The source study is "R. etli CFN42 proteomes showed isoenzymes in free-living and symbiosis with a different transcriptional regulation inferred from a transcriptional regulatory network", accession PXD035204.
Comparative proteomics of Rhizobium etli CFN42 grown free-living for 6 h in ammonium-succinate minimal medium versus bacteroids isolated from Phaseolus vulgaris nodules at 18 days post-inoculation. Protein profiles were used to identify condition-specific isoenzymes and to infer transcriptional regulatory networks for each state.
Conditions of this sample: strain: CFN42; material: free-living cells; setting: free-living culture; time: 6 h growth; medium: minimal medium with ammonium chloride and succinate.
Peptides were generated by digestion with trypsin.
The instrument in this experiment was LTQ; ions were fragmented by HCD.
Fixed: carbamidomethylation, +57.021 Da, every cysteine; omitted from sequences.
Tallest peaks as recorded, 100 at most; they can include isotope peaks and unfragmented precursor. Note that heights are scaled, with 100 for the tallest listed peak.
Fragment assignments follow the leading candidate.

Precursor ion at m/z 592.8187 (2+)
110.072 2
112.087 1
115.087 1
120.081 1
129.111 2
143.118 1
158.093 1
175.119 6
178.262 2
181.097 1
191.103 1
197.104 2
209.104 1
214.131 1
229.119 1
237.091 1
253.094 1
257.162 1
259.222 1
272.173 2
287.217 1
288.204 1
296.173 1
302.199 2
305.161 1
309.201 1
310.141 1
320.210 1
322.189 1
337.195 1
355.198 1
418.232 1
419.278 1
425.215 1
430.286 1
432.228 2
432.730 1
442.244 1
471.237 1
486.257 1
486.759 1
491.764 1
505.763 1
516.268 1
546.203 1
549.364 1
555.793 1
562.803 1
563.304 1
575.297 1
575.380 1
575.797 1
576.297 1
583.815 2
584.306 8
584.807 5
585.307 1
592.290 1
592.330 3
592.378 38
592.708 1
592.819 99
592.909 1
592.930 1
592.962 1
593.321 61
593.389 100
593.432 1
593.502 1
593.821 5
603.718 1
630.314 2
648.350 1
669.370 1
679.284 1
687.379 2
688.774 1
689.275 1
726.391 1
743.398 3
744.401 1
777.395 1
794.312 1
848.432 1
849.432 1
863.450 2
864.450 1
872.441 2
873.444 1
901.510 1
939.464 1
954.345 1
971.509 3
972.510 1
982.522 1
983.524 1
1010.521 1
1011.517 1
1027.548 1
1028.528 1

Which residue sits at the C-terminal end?
That is arginine (R).

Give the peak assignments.
y1	175.119
y2	322.189
y4	516.268
y5	630.314
y6	743.398
y7	872.441
y8	971.509
y8++	486.257
b2	214.131
b4	442.244
b6	669.370
b7	726.391
b8	863.450
b8++	432.228
b9	1010.521
b9++	505.763
y1-NH3	158.093
y2-NH3	305.161
y9-NH3++	555.793
b2-NH3	197.104
b3-NH3	296.173
b4-NH3	425.215
a9	982.522
precursor-H2O++	583.815
precursor-NH3++	584.306
precursor++	592.819
int VE	229.119
Imm-H	110.072
Imm-R-NH3	112.087
Imm-F	120.081
b8++ 13C	432.730
y8++ 13C	486.759
precursor-NH3++ 13C	584.807
precursor-NH3++ 13C2	585.307
y6 13C	744.401
b8 13C	864.450
y7 13C	873.444
y8 13C	972.510
a9 13C	983.524
b9 13C	1011.517

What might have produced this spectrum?
- GRVEINGHFR [very high]

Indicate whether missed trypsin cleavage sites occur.
Yes, 1: after R2.